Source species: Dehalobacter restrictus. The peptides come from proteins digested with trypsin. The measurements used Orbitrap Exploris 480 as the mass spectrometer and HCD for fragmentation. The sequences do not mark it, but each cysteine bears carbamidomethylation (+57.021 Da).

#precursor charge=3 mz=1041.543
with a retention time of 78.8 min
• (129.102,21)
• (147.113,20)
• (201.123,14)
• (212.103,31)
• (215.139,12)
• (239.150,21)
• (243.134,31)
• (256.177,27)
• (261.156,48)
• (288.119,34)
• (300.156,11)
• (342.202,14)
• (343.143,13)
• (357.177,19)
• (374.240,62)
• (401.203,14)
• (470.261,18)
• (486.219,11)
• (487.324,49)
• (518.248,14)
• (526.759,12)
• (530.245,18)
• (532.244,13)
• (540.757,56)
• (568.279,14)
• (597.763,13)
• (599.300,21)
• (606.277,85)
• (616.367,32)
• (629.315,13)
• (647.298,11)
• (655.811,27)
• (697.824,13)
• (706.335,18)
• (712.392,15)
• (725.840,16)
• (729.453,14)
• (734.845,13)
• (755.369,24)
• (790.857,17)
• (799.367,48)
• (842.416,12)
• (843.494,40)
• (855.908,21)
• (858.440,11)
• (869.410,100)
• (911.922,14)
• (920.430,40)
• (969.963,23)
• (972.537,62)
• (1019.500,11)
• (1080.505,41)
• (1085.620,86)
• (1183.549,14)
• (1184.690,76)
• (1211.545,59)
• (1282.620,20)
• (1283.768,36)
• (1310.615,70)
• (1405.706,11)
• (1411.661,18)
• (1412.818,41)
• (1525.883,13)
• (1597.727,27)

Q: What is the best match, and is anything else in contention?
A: {"VRPEGSENPNMVTGEIEVVIENLEILNK": 0.99}

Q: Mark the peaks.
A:
* 147.113 = y1 +K
* 261.156 = y2 +N
* 374.240 = y3 +L
* 487.324 = y4 +I
* 616.367 = y5 +E
* 729.453 = y6 +L
* 843.494 = y7 +N
* 972.537 = y8 +E
* 1085.620 = y9 +I
* 1184.690 = y10 +V
* 1525.883 = y13 +IEV
* 256.177 = b2 +VR
* 755.369 = b7
* 869.410 = b8 +N
* 1080.505 = b10 +PN
* 540.757 = b10++
* 1211.545 = b11 +M
* 606.277 = b11++
* 1310.615 = b12 +V
* 655.811 = b12++
* 1411.661 = b13 +T
* 706.335 = b13++
* 734.845 = b14++ +G
* 1597.727 = b15 +E
* 799.367 = b15++
* 855.908 = b16++ +I
* 920.430 = b17++ +E
* 969.963 = b18++ +V
* 1019.500 = b19++ +V
* 129.102 = y1-H2O
* 239.150 = b2-NH3
* 532.244 = b10-NH3++
* 597.763 = b11-NH3++
* 647.298 = b12-NH3++
* 697.824 = b13-NH3++
* 725.840 = b14-H2O++
* 790.857 = b15-NH3++
* 911.922 = b17-NH3++
* 1183.549 = a11
* 1282.620 = a12
* 201.123 = int. VT
* 212.103 = int. NP
* 215.139 = int. EI-CO
* 243.134 = int. EI
* 288.119 = int. TGE
* 300.156 = int. GEI
* 342.202 = int. IEV
* 343.143 = int. PNM
* 357.177 = int. IEN
* 401.203 = int. TGEI
* 470.261 = int. IENL
* 486.219 = int. ENLE

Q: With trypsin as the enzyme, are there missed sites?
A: No missed sites.